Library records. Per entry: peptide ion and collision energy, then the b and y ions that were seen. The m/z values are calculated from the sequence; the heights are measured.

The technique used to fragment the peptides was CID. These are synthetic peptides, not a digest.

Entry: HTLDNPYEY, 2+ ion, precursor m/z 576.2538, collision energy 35
x=182.081 y=6719 y1
x=234.116 y=49 b4^2
x=239.114 y=74 b2
x=311.124 y=1581 y2
x=339.664 y=832 b6^2
x=352.198 y=43 b3
x=421.196 y=4324 b7^2
x=467.225 y=321 b4
x=474.187 y=213 y3
x=571.240 y=127 y4
x=581.268 y=1350 b5
x=678.321 y=270 b6
x=685.283 y=275 y5
x=841.384 y=5469 b7
x=913.394 y=15 y7
x=970.427 y=10000 b8
x=1014.441 y=23 y8

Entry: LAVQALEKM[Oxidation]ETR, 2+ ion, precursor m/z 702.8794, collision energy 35
x=276.167 y=5923 y2
x=284.197 y=734 b3
x=405.195 y=1068 y6^2
x=405.209 y=1068 y3
x=412.255 y=898 b4
x=427.261 y=226 b8^2
x=483.293 y=2338 b5
x=497.255 y=1136 y8^2
x=552.245 y=8296 y4
x=561.285 y=3347 y9^2
x=565.300 y=130 b10^2
x=596.377 y=1368 b6
x=610.819 y=10000 y10^2
x=615.824 y=171 b11^2
x=646.337 y=1990 y11^2
x=680.340 y=8711 y5
x=725.419 y=2107 b7
x=809.382 y=6279 y6
x=853.514 y=753 b8
x=922.466 y=7100 y7
x=993.503 y=7124 y8
x=1000.550 y=499 b9
x=1121.562 y=2524 y9
x=1129.592 y=4841 b10
x=1220.630 y=510 y10
x=1230.640 y=519 b11
x=1291.667 y=46 y11

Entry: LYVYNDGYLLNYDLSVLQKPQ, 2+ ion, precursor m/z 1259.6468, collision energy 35
x=372.224 y=1130 y3
x=376.223 y=38 b3
x=500.283 y=1425 y4
x=539.286 y=212 b4
x=613.367 y=6953 y5
x=653.329 y=379 b5
x=709.388 y=233 y12^2
x=712.435 y=1678 y6
x=768.356 y=886 b6
x=799.467 y=3867 y7
x=825.378 y=104 b7
x=847.462 y=59 y14^2
x=912.551 y=2010 y8
x=933.486 y=439 y16^2
x=988.441 y=1246 b8
x=1027.578 y=4431 y9
x=1072.039 y=2017 y18^2
x=1101.525 y=2252 b9
x=1121.573 y=1542 y19^2
x=1138.086 y=123 b19^2
x=1186.612 y=1122 b20^2
x=1190.642 y=3672 y10
x=1203.105 y=79 y20^2
x=1214.609 y=3494 b10
x=1304.684 y=10000 y11
x=1328.652 y=1031 b11
x=1417.769 y=6465 y12
x=1491.715 y=2078 b12
x=1530.853 y=5264 y13
x=1606.742 y=1296 b13
x=1693.916 y=823 y14
x=1719.826 y=2211 b14
x=1750.937 y=3403 y15
x=1806.859 y=789 b15
x=1865.964 y=1506 y16
x=1905.927 y=2874 b16
x=1980.007 y=473 y17

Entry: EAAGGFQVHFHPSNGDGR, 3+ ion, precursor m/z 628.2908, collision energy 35
x=175.119 y=10 y1
x=201.087 y=328 b2
x=232.140 y=5225 y2
x=272.124 y=779 b3
x=303.136 y=137 y6^2
x=329.146 y=297 b4
x=347.167 y=122 y3
x=351.662 y=1833 y7^2
x=386.167 y=92 b5
x=404.189 y=224 y4
x=420.191 y=903 y8^2
x=493.726 y=1505 y9^2
x=518.232 y=377 y5
x=522.749 y=487 b10^2
x=533.235 y=319 b6
x=562.255 y=10000 y10^2
x=591.278 y=911 b11^2
x=605.264 y=1245 y6
x=611.789 y=4006 y11^2
x=661.294 y=166 b7
x=675.819 y=2423 y12^2
x=683.320 y=408 b13^2
x=702.317 y=3501 y7
x=740.342 y=337 b14^2
x=749.353 y=2837 y13^2
x=760.362 y=397 b8
x=768.853 y=289 b15^2
x=777.863 y=2737 y14^2
x=806.374 y=3950 y15^2
x=826.366 y=4492 b16^2
x=839.375 y=630 y8
x=841.893 y=5078 y16^2
x=854.877 y=358 b17^2
x=897.421 y=213 b9
x=986.444 y=30 y9
x=1044.490 y=255 b10
x=1123.503 y=11 y10
x=1181.549 y=253 b11
x=1278.601 y=24 b12

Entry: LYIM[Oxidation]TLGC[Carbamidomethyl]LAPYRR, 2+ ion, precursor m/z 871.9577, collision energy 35
x=277.155 y=1743 b2
x=331.220 y=1272 y2
x=390.239 y=1213 b3
x=468.248 y=659 y7^2
x=494.283 y=137 y3
x=537.274 y=568 b4
x=553.300 y=2698 y9^2
x=591.336 y=2260 y4
x=603.824 y=3059 y10^2
x=638.322 y=2139 b5
x=662.373 y=3098 y5
x=677.342 y=1124 y11^2
x=751.406 y=3545 b6
x=775.457 y=1892 y6
x=808.427 y=10000 b7
x=815.416 y=3018 y13^2
x=935.488 y=2389 y7
x=968.458 y=1753 b8
x=992.509 y=2451 y8
x=1081.542 y=696 b9
x=1105.594 y=995 y9
x=1152.579 y=2242 b10
x=1206.641 y=1415 y10
x=1249.632 y=286 b11
x=1353.677 y=284 y11
x=1412.695 y=229 b12
x=1568.796 y=4011 b13
x=1629.824 y=94 y13

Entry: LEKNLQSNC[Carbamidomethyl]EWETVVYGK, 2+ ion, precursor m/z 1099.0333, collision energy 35
x=367.198 y=3254 y3
x=371.229 y=226 b3
x=466.266 y=5000 y4
x=485.272 y=1148 b4
x=544.264 y=33 b9^2
x=565.334 y=1324 y5
x=598.356 y=1643 b5
x=635.792 y=19 y10^2
x=666.382 y=2678 y6
x=692.814 y=402 y11^2
x=726.414 y=2512 b6
x=736.330 y=218 y12^2
x=766.346 y=230 b12^2
x=795.425 y=2216 y7
x=800.359 y=391 y13^2
x=813.446 y=839 b7
x=816.870 y=161 b13^2
x=866.404 y=463 b14^2
x=913.923 y=195 y15^2
x=915.938 y=488 b15^2
x=927.489 y=996 b8
x=981.504 y=3127 y8
x=997.470 y=450 b16^2
x=1025.981 y=342 b17^2
x=1087.520 y=500 b9
x=1110.547 y=844 y9
x=1216.563 y=1743 b10
x=1270.577 y=2791 y10
x=1384.620 y=3359 y11
x=1402.642 y=1656 b11
x=1471.652 y=10000 y12
x=1531.685 y=2211 b12
x=1599.711 y=4099 y13
x=1632.732 y=891 b13
x=1712.795 y=2379 y14
x=1731.801 y=3694 b14
x=1826.838 y=2502 y15
x=1830.869 y=4570 b15
x=1993.932 y=1023 b16

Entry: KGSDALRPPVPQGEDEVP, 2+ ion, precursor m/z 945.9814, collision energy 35
x=273.156 y=11 b3
x=344.182 y=15 y3
x=388.183 y=195 b4
x=459.209 y=44 y4
x=459.220 y=44 b5
x=511.293 y=57 b10^2
x=572.304 y=184 b6
x=588.251 y=32 y5
x=623.849 y=168 b12^2
x=645.273 y=97 y6
x=652.359 y=92 b13^2
x=660.333 y=35 y12^2
x=716.875 y=267 y13^2
x=716.881 y=267 b14^2
x=728.405 y=961 b7
x=752.394 y=101 y14^2
x=773.331 y=208 y7
x=774.394 y=1672 b15^2
x=809.907 y=101 y15^2
x=825.458 y=138 b8
x=838.916 y=1525 b16^2
x=853.423 y=173 y16^2
x=870.384 y=1221 y8
x=888.450 y=10000 b17^2
x=922.510 y=164 b9
x=969.452 y=24 y9
x=1021.579 y=1677 b10
x=1066.505 y=48 y10
x=1118.632 y=102 b11
x=1163.558 y=707 y11
x=1246.690 y=152 b12
x=1303.712 y=58 b13
x=1319.659 y=209 y12
x=1432.743 y=78 y13
x=1432.754 y=78 b14
x=1503.780 y=511 y14
x=1547.781 y=67 b15
x=1618.807 y=16 y15
x=1676.824 y=30 b16
x=1705.839 y=7 y16
x=1762.861 y=24 y17
x=1775.892 y=9 b17